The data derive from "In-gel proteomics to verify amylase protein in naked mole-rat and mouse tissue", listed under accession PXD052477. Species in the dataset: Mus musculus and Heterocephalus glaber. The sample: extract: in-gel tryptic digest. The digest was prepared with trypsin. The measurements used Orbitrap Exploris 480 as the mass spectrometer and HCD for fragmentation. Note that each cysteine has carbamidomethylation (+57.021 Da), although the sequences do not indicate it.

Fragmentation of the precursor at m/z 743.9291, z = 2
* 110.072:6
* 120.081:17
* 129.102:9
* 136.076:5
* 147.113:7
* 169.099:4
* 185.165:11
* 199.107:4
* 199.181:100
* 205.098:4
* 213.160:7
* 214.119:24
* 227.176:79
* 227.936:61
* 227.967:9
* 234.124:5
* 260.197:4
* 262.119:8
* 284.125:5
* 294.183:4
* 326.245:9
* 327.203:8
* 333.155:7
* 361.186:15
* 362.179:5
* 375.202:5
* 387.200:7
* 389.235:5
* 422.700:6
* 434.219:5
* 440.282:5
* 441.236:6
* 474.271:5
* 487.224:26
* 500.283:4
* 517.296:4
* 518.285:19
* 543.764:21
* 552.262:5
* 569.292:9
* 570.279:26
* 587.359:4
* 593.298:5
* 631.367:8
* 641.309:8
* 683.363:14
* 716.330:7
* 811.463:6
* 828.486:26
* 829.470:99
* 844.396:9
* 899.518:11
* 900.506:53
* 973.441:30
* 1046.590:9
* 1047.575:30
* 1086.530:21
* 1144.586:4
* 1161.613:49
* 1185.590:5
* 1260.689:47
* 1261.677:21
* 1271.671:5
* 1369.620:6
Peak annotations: 120.08 imm. F; 129.10 y1-18; 147.11 y1; 169.10 int. AP; 185.17 int. IV-28; 199.11 int. PT; 199.18 a2; 213.16 int. IV; 214.12 int. VN; 227.18 b2; 234.12 int. NF-28; 260.20 y2; 262.12 int. NF; 326.25 b3; 327.20 int. IVN; 333.16 int. NFA; 361.19 int. VNF; 389.24 y3; 441.24 int. PTIQ[+0.9840]; 474.27 int. IVNF; 518.29 y4; 570.28 int. PTIQ[+0.9840]E; 587.36 b5; 631.37 y5; 683.36 int. PTIQ[+0.9840]EI; 811.46 y7-18; 829.47 y7; 900.51 y8; 1047.58 y9; 1144.59 y10-17; 1161.61 y10; 1260.69 y11
Top candidate: IIVNFAPTIQ[+0.9840]EIK, probability 98%
Formula: C70H115N15O20; Theoretical neutral mass: 1485.8443 Da; Share of listed intensity explained: 66%; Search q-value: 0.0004